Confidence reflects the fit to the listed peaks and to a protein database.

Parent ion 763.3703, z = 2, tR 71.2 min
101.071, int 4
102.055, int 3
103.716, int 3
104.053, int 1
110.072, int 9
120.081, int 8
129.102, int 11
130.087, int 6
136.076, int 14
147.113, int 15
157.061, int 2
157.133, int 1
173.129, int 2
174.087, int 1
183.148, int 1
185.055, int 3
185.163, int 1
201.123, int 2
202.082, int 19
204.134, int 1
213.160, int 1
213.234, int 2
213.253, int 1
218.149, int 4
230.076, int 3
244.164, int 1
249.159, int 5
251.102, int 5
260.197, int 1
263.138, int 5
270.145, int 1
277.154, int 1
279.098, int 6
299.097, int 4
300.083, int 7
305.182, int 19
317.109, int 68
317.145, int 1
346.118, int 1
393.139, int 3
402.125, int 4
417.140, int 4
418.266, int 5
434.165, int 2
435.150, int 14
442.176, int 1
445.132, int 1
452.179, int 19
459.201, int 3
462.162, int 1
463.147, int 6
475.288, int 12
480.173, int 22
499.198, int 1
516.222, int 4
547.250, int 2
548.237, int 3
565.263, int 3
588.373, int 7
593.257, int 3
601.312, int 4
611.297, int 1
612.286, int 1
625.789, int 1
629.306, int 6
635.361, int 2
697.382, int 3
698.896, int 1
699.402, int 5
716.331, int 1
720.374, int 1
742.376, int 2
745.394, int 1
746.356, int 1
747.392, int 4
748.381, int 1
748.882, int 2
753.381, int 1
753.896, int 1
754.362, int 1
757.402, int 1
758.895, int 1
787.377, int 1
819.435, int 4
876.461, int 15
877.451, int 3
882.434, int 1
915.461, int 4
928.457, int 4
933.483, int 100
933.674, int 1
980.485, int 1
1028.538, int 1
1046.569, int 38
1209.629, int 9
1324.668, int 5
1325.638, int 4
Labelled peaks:
imm. Q	101.071
y1-H2O	129.102
y1-NH3	130.087
imm. Y	136.076
y1	147.113
a2	174.087
b2-NH3	185.055
y2-NH3	201.123
b2	202.082
y2	218.149
internal ND	230.076
internal YI-CO	249.159
internal DY-CO	251.102
internal YI	277.154
internal DY	279.098
b3-H2O	299.097
b3-NH3	300.083
y3	305.182
b3	317.109
internal GGCQ	346.118
internal NDY	393.139
y4	418.266
a4	452.179
b4-H2O	462.162
b4-NH3	463.147
y5	475.288
b4	480.173
a5	565.263
y6	588.373
b5	593.257
y7-NH3	699.402
p-H2O 2+	754.362
y8	819.435
y9	876.461
y10	933.483
y11	1046.569
y12	1209.629
y13	1324.668
Call: SNDYIGGCQLGISAK
Confidence: 99%
PTMs: none
Chemical formula: C64H104N18O23S
Precursor error: +1.2 ppm
Bond coverage: 12 of 14
Protein: Rabphilin-3A (Rph3a, P47708)
Protein's organism: Mus musculus
Order not fixed by the main ion series: S1-N2, C8-Q9

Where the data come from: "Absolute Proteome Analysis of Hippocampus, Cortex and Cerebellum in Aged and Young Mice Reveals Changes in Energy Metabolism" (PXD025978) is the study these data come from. The sample analysed here came from Mus musculus. Sample conditions: strain: C57BL/10J; extract: SDS lysate, MED FASP LysC and trypsin digest. Cleavage enzyme: trypsin. Instrument and fragmentation method: Q Exactive HF, HCD.